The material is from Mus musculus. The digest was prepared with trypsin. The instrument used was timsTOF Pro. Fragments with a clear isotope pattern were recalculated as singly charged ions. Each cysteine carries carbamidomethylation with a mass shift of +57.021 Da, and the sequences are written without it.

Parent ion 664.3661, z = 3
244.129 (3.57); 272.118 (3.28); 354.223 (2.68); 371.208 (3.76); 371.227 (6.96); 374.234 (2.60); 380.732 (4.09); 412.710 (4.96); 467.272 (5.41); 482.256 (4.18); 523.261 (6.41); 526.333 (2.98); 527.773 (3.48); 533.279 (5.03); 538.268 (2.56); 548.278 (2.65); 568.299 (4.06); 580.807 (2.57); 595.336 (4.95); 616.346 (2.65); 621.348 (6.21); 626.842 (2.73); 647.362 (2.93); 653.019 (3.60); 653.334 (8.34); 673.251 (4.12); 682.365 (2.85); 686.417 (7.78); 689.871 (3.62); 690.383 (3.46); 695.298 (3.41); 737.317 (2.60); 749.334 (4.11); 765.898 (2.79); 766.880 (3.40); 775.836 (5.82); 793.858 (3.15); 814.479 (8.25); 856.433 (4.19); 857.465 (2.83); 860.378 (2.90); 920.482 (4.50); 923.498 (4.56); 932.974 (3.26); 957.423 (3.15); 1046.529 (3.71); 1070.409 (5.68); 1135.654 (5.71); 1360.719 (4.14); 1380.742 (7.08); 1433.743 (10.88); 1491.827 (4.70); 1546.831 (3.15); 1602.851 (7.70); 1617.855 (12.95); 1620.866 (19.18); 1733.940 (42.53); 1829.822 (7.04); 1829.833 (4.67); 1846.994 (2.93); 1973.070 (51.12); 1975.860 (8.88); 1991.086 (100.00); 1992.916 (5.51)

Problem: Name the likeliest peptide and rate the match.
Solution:
* EKLEIQDAHIQQIAINK, 99%

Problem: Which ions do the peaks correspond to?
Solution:
| m/z | ion |
|---|---|
| 244.129 | y2-NH3 |
| 371.208 | b6++ |
| 371.227 | b3 |
| 374.234 | y3 |
| 482.256 | b4-H2O |
| 580.807 | b10-NH3++ |
| 595.336 | b5-H2O |
| 621.348 | y16+++ |
| 653.334 | b11++ |
| 686.417 | y6 |
| 689.871 | y12++ |
| 814.479 | y7 |
| 856.433 | b7 |
| 857.465 | b15-NH3++ |
| 1046.529 | b9-H2O |
| 1135.654 | y10 |
| 1360.719 | y12-H2O |
| 1433.743 | b12 |
| 1491.827 | y13 |
| 1546.831 | b13 |
| 1602.851 | y14-H2O |
| 1617.855 | b14 |
| 1620.866 | y14 |
| 1733.940 | y15 |
| 1991.086 | precursor |